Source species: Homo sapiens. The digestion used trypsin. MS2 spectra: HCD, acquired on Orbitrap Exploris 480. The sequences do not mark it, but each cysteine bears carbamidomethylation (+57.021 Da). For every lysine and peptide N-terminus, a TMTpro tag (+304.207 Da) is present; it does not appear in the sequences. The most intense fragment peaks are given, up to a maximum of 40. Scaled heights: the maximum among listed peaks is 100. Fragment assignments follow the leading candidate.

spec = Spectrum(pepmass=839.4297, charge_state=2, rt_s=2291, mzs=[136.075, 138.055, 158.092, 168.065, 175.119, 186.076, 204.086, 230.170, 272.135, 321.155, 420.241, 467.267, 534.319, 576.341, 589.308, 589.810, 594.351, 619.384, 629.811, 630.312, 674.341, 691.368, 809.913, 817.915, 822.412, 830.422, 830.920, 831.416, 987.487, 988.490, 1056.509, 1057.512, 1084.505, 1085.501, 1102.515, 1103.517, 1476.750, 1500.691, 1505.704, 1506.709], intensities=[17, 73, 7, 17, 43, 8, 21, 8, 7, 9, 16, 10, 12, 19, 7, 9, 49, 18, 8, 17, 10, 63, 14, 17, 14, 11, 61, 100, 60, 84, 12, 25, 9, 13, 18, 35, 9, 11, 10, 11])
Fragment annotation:
- imm Y, 136.075
- y1-NH3, 158.092
- y1, 175.119
- y2-NH3, 321.155
- b1, 420.241
- b2, 576.341
- b8++, 589.308
- b8++ isotope, 589.810
- y10++, 629.811
- b3-NH3, 674.341
- b3, 691.368
- prec-H2O++, 830.422
- prec-NH3++, 830.920
- prec-NH3++ isotope, 831.416
- y8, 987.487
- y9-H2O, 1084.505
- y9, 1102.515
Candidate: DRDGNTLTYYR (near certain)
Mods: only the fixed ones | Precursor error: +0.3 ppm | Intensity explained: 49% | Bonds covered: 5 of 10 | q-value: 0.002 | From protein: Complement component C9 (C9, P02748) | Residues: 184-194 | Taxon: Homo sapiens | Observed mass: 1676.845 Da | Residues the ladder does not order: G4-T8